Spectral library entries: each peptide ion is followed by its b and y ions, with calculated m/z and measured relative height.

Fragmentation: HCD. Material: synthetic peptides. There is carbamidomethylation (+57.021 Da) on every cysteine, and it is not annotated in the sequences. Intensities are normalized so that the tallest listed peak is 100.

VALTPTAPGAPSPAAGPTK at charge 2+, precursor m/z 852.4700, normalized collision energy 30
147.113 (4) = y1+
171.113 (25) = b2+
284.197 (21) = b3+
345.213 (3) = y3+
385.245 (23) = b4+
402.235 (8) = y4+
473.272 (5) = y5+
525.783 (18) = y12++
561.301 (8) = y13++
583.345 (2) = b6+
641.362 (16) = y7+
654.382 (7) = b7+
660.351 (26) = y15++
710.875 (7) = y16++
728.394 (3) = y8+
825.446 (38) = y9+
896.484 (5) = y10+
953.505 (10) = y11+
1050.558 (100) = y12+
1121.595 (10) = y13+
1222.643 (4) = y14+
1319.695 (43) = y15+

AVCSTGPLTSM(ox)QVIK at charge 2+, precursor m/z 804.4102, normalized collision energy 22
147.113 (12) = y1+
171.113 (6) = b2+
260.197 (12) = y2+
331.143 (35) = b3+
359.265 (4) = y3+
418.175 (8) = b4+
487.324 (4) = y4+
516.792 (2) = y9++
519.223 (10) = b5+
545.302 (1) = y10++
576.245 (20) = b6+
595.826 (3) = y11++
634.359 (5) = y5+
639.342 (3) = y12++
719.357 (100) = y13++
721.391 (24) = y6+
768.892 (4) = y14++
786.381 (36) = b8+
822.439 (22) = y7+
887.429 (9) = b9+
935.523 (2) = y8+
974.461 (2) = b10+
1032.576 (71) = y9+
1089.597 (79) = y10+
1121.497 (2) = b11+
1190.645 (25) = y11+
1249.555 (2) = b12+
1277.677 (34) = y12+
1348.624 (7) = b13+
1437.708 (7) = y13+
1461.708 (10) = b14+

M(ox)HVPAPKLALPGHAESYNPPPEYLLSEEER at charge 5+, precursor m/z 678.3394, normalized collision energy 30
175.119 (18) = y1+
285.102 (17) = b2+
304.162 (20) = y2+
384.170 (50) = b3+
433.204 (9) = y3+
522.613 (9) = b15+++
537.810 (6) = b10++
551.624 (21) = b16+++
552.260 (10) = b5+
562.247 (21) = y4+
605.979 (8) = b17+++
632.806 (6) = y10++
643.993 (98) = b18+++
649.279 (100) = y5+
676.344 (20) = b19+++
681.333 (9) = y11++
729.859 (19) = y12++
762.363 (91) = y6+
783.417 (8) = b15++
875.447 (28) = y7+
908.464 (20) = b17++
965.486 (89) = b18++
1038.510 (18) = y8+
1264.606 (40) = y10+

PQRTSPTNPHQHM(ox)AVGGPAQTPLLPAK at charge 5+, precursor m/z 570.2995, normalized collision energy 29
147.113 (24) = y1+
218.150 (2) = y2+
226.119 (3) = b2+
285.653 (1) = b5++
315.203 (53) = y3+
319.715 (37) = y6++
370.239 (7) = y7++
382.220 (1) = b3+
384.704 (4) = b7++
428.287 (12) = y4+
441.725 (3) = b8++
461.229 (3) = b12+++
510.241 (24) = b13+++
533.920 (27) = b14+++
541.371 (9) = y5+
558.781 (3) = b10++
570.299 (93) = b5+
585.950 (10) = b16+++
604.957 (100) = b17+++
622.810 (4) = b11++
637.308 (10) = b18+++
638.424 (65) = y6+
660.987 (20) = b19+++
691.340 (7) = b12++
703.673 (11) = b20+++
737.356 (3) = b21+++
739.471 (16) = y7+
800.376 (5) = b14++
849.910 (8) = b15++
878.421 (4) = b16++
882.443 (4) = b8+
906.932 (19) = b17++
990.977 (4) = b19++

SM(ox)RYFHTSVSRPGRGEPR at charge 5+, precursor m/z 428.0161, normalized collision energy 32
136.589 (1) = y2++
175.119 (20) = y1+
196.092 (1) = b3++
256.809 (3) = y7+++
272.172 (54) = y2+
277.623 (1) = b4++
308.842 (1) = y8+++
336.183 (3) = y6++
337.853 (1) = y9+++
370.876 (6) = y10+++
384.709 (22) = y7++
391.176 (5) = b3+
399.886 (35) = y11+++
401.214 (2) = y3+
419.687 (4) = b6++
433.569 (100) = y12+++
456.887 (1) = b11+++
458.236 (3) = y4+
470.211 (1) = b7++
479.255 (26) = y13+++
506.276 (5) = y9++
528.278 (7) = y14+++
555.810 (2) = y10++
582.633 (1) = y15+++
599.326 (4) = y11++
649.850 (4) = y12++
701.308 (6) = b5+

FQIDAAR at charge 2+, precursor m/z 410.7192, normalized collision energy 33
175.119 (44) = y1+
246.156 (4) = y2+
276.134 (30) = b2+
317.193 (38) = y3+
432.220 (31) = y4+
545.304 (100) = y5+
673.363 (16) = y6+

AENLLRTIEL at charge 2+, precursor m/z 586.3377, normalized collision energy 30
132.102 (32) = y1+
201.087 (58) = b2+
261.145 (14) = y2+
315.130 (55) = b3+
349.203 (4) = b6++
374.229 (2) = y3+
399.727 (11) = b7++
428.214 (16) = b4+
456.269 (1) = b8++
475.276 (1) = y4+
520.790 (4) = b9++
541.298 (3) = b5+
631.377 (45) = y5+
697.399 (19) = b6+
744.461 (90) = y6+
798.447 (38) = b7+
857.545 (34) = y7+
911.531 (74) = b8+
971.588 (100) = y8+
1040.573 (47) = b9+
1100.631 (1) = y9+

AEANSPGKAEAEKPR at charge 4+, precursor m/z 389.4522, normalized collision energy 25
201.087 (31) = b2+
272.172 (11) = y2+
300.677 (8) = y5++
361.537 (12) = y10+++
390.547 (19) = y11+++
428.562 (19) = y12+++
452.241 (100) = y13+++
495.255 (44) = y14+++
541.801 (96) = y10++
585.317 (53) = y11++
600.346 (7) = y5+
642.339 (13) = y12++

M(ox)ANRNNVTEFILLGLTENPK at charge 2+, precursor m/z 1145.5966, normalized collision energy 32
147.113 (13) = y1+
244.166 (100) = y2+
358.208 (25) = y3+
588.299 (22) = y5+
597.272 (23) = b10++
653.814 (29) = b11++
710.356 (14) = b12++
758.404 (40) = y7+
984.572 (24) = y9+
1193.537 (17) = b10+
1306.621 (26) = b11+
1419.705 (24) = b12+
1532.789 (25) = b13+

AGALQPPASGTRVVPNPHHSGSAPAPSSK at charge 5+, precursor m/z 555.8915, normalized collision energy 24
129.066 (8) = b2+
147.113 (2) = y1+
200.103 (42) = b3+
209.618 (18) = y4++
234.145 (2) = y2+
293.663 (100) = y6++
313.187 (56) = b4+
321.177 (4) = y3+
329.182 (3) = y7++
418.230 (60) = y4+
420.542 (2) = y13+++
441.246 (64) = b5+
489.267 (12) = y5+
490.908 (5) = y15+++
513.254 (8) = y11++
538.298 (5) = b6+
586.320 (59) = y6+
630.310 (9) = y13++
653.367 (3) = b14++
661.677 (5) = y20+++
690.687 (7) = y21+++
707.031 (5) = b22+++
714.366 (6) = y22+++
730.710 (16) = b23+++
735.858 (11) = y15++
746.717 (27) = y23+++
779.068 (17) = y24+++
888.442 (3) = y10+

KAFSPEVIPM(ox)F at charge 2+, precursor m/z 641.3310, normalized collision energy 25
166.086 (2) = y1+
200.139 (1) = b2+
266.150 (1) = b5++
313.122 (5) = y2+
380.205 (1) = b7++
410.174 (100) = y3+
434.240 (2) = b4+
436.747 (1) = b8++
485.274 (2) = b9++
523.258 (5) = y4+
531.293 (1) = b5+
558.792 (1) = b10++
622.327 (1) = y5+
660.335 (1) = b6+
759.404 (7) = b7+
848.422 (1) = y7+
872.488 (56) = b8+
935.454 (1) = y8+
969.540 (1) = b9+
1082.523 (1) = y9+
1116.576 (1) = b10+